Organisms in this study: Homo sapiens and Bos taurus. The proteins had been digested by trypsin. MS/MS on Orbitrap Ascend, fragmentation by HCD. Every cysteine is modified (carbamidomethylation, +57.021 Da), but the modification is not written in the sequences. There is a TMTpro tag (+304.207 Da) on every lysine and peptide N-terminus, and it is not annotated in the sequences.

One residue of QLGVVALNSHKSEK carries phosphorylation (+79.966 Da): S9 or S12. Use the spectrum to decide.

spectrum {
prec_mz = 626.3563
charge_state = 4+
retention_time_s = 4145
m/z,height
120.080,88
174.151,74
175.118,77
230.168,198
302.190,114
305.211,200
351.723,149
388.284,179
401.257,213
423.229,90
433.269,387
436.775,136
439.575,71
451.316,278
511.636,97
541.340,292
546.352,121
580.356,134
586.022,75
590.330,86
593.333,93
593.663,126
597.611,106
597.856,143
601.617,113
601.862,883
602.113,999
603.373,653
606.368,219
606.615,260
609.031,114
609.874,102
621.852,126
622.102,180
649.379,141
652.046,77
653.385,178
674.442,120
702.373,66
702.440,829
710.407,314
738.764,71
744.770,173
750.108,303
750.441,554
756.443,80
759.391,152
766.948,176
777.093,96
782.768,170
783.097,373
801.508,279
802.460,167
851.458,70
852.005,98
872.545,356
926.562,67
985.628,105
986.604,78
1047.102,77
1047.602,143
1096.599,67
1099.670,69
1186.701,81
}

The ions b11^3+ at 586.022, y4^2+ at 590.330 and b9 at 1186.701 fit S12 and not S9. Position of the modification: S12. Written out: QLGVVALNSHKS[+79.9663]EK.

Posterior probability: 0.99
Annotation: 451.316 is y1, 580.356 is y2, 590.330 is y4^2+, 439.575 is y5^3+, 702.373 is y6^2+, 759.391 is y7^2+, 851.458 is y9^2+, 433.269 is b1, 546.352 is b2, 603.373 is b3, 702.440 is b4, 801.508 is b5, 872.545 is b6, 985.628 is b7, 1099.670 is b8, 1186.701 is b9, 586.022 is b11^3+, 649.379 is y3-H3PO4, 541.340 is y4-H3PO4^2+, 609.874 is y5-H3PO4^2+, 710.407 is y7-H3PO4^2+, 766.948 is y8-H3PO4^2+, 802.460 is y9-H3PO4^2+, 852.005 is y10-H3PO4^2+, 674.442 is a4, 601.862 is parent-H3PO4^4+, 621.852 is parent-H2O^4+, 622.102 is parent-NH3^4+, 305.211 is tag ion, 602.113 is parent-H3PO4^4+ 13C